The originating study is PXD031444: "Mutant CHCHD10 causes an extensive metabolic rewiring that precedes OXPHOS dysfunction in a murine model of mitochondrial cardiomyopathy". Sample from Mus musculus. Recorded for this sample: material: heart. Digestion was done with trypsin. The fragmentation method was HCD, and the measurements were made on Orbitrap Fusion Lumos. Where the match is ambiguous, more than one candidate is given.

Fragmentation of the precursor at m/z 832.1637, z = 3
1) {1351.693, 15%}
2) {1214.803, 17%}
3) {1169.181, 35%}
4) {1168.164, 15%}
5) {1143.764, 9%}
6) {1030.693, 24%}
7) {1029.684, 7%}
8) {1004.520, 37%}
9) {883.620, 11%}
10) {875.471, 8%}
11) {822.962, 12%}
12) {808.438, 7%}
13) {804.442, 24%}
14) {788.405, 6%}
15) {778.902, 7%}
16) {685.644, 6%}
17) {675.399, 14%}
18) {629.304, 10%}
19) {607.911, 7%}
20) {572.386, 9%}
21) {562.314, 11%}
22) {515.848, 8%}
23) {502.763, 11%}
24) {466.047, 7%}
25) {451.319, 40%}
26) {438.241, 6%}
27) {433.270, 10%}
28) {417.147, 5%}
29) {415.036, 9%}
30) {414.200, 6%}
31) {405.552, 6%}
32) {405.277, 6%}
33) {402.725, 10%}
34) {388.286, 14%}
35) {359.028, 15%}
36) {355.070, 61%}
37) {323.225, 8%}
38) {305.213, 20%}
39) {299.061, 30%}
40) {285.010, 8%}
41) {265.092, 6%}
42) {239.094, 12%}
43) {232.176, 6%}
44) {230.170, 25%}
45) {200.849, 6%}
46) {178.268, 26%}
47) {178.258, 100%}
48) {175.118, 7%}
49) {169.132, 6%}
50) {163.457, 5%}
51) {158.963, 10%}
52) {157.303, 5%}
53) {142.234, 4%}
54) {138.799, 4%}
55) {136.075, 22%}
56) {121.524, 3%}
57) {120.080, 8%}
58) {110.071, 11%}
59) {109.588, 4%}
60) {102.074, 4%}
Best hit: [TMTpro]-QELEAEYLAIFK[TMTpro]K[TMTpro] - 0.99
PTMs: a TMTpro tag on the N-terminus, a TMTpro tag on K12 and a TMTpro tag on K13
Formula: C98[13C]21H191N19[15N]6O31
Calculated mass: 2493.4664 Da
Precursor mass error: +1.1 ppm
Matched intensity: 35%
Bonds covered: 11 of 12
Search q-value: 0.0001
Labelled peaks:
1) {1351.693, 15%} b9
2) {1214.803, 17%} y5
3) {1169.181, 35%} unknown
4) {1168.164, 15%} unknown
5) {1143.764, 9%} y4
6) {1030.693, 24%} y3
7) {1029.684, 7%} unknown
8) {1004.520, 37%} b6
9) {883.620, 11%} y2
10) {875.471, 8%} b5
11) {822.962, 12%} unknown
12) {808.438, 7%} unknown
13) {804.442, 24%} b4
14) {788.405, 6%} unknown
15) {778.902, 7%} unknown
16) {685.644, 6%} unknown
17) {675.399, 14%} b3
18) {629.304, 10%} unknown
19) {607.911, 7%} y5 2+
20) {572.386, 9%} y4 2+
21) {562.314, 11%} b2
22) {515.848, 8%} y3 2+
23) {502.763, 11%} unknown
24) {466.047, 7%} unknown
25) {451.319, 40%} y1
26) {438.241, 6%} unknown
27) {433.270, 10%} b1
28) {417.147, 5%} unknown
29) {415.036, 9%} unknown
30) {414.200, 6%} unknown
31) {405.552, 6%} unknown
32) {405.277, 6%} a1
33) {402.725, 10%} unknown
34) {388.286, 14%} unknown
35) {359.028, 15%} unknown
36) {355.070, 61%} unknown
37) {323.225, 8%} unknown
38) {305.213, 20%} tag ion
39) {299.061, 30%} unknown
40) {285.010, 8%} unknown
41) {265.092, 6%} unknown
42) {239.094, 12%} unknown
43) {232.176, 6%} unknown
44) {230.170, 25%} unknown
45) {200.849, 6%} unknown
46) {178.268, 26%} unknown
47) {178.258, 100%} unknown
48) {175.118, 7%} unknown
49) {169.132, 6%} unknown
50) {163.457, 5%} unknown
51) {158.963, 10%} unknown
52) {157.303, 5%} unknown
53) {142.234, 4%} unknown
54) {138.799, 4%} unknown
55) {136.075, 22%} imm(Y)
56) {121.524, 3%} unknown
57) {120.080, 8%} imm(F)
58) {110.071, 11%} unknown
59) {109.588, 4%} unknown
60) {102.074, 4%} unknown